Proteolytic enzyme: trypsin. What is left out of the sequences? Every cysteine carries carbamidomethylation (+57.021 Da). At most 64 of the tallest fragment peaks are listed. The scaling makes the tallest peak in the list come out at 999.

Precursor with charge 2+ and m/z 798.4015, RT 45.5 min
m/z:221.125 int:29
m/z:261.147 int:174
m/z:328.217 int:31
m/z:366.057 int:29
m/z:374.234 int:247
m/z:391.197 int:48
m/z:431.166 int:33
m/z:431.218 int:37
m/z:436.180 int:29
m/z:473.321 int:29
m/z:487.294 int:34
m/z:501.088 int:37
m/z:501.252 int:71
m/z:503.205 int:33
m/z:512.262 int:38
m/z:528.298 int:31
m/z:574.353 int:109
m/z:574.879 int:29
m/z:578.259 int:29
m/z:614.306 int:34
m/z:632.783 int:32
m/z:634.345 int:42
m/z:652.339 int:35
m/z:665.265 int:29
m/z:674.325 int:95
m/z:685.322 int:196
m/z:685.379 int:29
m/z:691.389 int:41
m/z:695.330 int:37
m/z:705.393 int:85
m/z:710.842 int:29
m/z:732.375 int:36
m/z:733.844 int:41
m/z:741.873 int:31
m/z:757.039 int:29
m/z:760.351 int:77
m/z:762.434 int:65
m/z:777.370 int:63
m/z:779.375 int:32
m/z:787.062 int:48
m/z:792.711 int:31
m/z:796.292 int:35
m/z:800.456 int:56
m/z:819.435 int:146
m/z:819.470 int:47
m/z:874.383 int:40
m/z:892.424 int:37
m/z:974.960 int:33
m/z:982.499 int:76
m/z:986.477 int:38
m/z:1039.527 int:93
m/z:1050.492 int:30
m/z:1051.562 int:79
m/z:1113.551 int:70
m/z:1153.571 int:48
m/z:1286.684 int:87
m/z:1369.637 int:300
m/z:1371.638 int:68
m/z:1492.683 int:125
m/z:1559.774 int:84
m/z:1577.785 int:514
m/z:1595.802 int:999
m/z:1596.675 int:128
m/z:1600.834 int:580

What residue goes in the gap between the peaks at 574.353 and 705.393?
The separation is 131.040, consistent with methionine (M) at residue mass 131.040.

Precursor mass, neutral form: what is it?
(m/z − 1.00728) × 2 = 1594.788 Da.

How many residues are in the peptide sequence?
A total of 14 residues.

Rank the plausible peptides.
LLTDNGYNMTVINK
Probability: 0.99

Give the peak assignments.
1595.802 (prec), 1369.637 (y12), 374.234 (y3), 685.322 (y12 2+), 819.435 (y7), 574.353 (y5), 1039.527 (y9), 705.393 (y6), 760.351 (b7-NH3), 982.499 (y8), 777.370 (b7), 1153.571 (y10), 874.383 (b8-NH3), 614.306 (b6), 328.217 (b3), 741.873 (y13 2+)